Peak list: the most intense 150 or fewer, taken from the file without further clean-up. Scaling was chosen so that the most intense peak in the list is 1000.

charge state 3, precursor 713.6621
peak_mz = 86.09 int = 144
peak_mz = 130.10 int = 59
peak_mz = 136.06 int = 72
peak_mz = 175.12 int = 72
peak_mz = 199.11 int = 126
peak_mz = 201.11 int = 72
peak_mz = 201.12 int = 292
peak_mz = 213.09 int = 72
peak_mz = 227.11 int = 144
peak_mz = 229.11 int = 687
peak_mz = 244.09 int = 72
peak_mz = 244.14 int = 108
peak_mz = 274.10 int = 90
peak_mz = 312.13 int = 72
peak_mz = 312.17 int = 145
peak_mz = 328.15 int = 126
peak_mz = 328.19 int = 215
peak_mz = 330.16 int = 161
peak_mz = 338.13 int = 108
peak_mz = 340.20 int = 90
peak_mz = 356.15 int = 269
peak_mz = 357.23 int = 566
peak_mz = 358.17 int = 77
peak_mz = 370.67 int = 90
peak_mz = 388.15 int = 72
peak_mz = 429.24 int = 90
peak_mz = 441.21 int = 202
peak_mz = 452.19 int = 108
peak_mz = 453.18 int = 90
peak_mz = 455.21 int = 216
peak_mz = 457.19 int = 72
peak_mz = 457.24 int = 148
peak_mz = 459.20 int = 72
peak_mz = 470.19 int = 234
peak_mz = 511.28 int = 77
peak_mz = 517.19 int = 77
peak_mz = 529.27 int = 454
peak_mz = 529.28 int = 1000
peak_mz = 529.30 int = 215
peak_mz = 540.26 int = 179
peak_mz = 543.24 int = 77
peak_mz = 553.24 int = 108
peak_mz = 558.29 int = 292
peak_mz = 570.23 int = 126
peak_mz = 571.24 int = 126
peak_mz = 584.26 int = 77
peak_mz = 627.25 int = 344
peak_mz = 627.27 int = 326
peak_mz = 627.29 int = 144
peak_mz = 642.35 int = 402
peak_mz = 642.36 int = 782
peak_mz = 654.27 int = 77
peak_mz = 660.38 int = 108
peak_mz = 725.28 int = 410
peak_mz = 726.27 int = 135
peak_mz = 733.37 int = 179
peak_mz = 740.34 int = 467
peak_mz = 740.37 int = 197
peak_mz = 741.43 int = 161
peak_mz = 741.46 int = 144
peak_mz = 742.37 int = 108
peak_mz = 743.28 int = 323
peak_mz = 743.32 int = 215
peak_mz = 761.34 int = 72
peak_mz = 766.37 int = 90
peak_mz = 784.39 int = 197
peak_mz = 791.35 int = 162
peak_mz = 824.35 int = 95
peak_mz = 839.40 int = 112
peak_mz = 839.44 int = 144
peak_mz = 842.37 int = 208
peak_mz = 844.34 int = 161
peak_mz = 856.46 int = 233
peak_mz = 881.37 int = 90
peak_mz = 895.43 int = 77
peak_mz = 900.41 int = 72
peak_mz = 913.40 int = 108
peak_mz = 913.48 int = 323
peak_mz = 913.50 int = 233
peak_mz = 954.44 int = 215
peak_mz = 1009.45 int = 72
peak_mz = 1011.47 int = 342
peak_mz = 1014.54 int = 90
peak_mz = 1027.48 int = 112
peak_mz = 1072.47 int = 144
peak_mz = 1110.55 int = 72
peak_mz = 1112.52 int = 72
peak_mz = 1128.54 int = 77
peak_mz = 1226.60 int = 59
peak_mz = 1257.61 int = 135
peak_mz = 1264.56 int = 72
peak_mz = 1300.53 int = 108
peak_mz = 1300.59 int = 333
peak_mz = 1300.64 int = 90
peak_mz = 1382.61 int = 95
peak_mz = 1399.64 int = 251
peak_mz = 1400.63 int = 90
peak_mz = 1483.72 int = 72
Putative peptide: VEVETPEENTGDVIGDLS[Phospho]R 0.99
Molecular formula: C85H140N23O39P
Monoisotopic mass: 2137.9416 Da
Precursor mass error: +10.7 ppm
Intensity explained: 53%
Backbone bonds with an ion: 15 of 18
Species: Escherichia coli
Precursor neutral mass: 2137.964 Da
Residues the ladder does not order: V1-E2, P6-E7, L17-S18
Ions assigned: {"175.12": "y1", "455.21": "y3", "570.23": "y4", "627.25": "y5", "740.34": "y6", "370.67": "y6(2+)", "839.40": "y7", "954.44": "y8", "1011.47": "y9", "1112.52": "y10", "791.35": "y14(2+)", "229.11": "b2", "328.19": "b3", "457.24": "b4", "558.29": "b5", "784.39": "b7", "913.40": "b8", "1027.48": "b9", "1300.59": "b12", "1399.64": "b13", "244.14": "y2-H3PO4", "357.23": "y3-H3PO4", "529.27": "y5-H3PO4", "642.36": "y6-H3PO4", "741.43": "y7-H3PO4", "856.46": "y8-H3PO4", "913.48": "y9-H3PO4", "1014.54": "y10-H3PO4", "1257.61": "y12-H3PO4", "1483.72": "y14-H3PO4", "742.37": "y14-H3PO4(2+)", "540.26": "b5-H2O", "766.37": "b7-H2O", "1009.45": "b9-H2O", "1382.61": "b13-NH3", "201.12": "a2", "429.24": "a4", "199.11": "int. TP", "356.15": "int. PEE", "358.17": "int. EVE", "470.19": "int. PEEN", "571.24": "int. PEENT"}

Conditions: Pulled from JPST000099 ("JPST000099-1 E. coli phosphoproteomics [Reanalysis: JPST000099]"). organism=Escherichia coli. Conditions of this sample: extract: phosphopeptide enrichment. Protease used: trypsin. The spectra were recorded on TripleTOF 5600.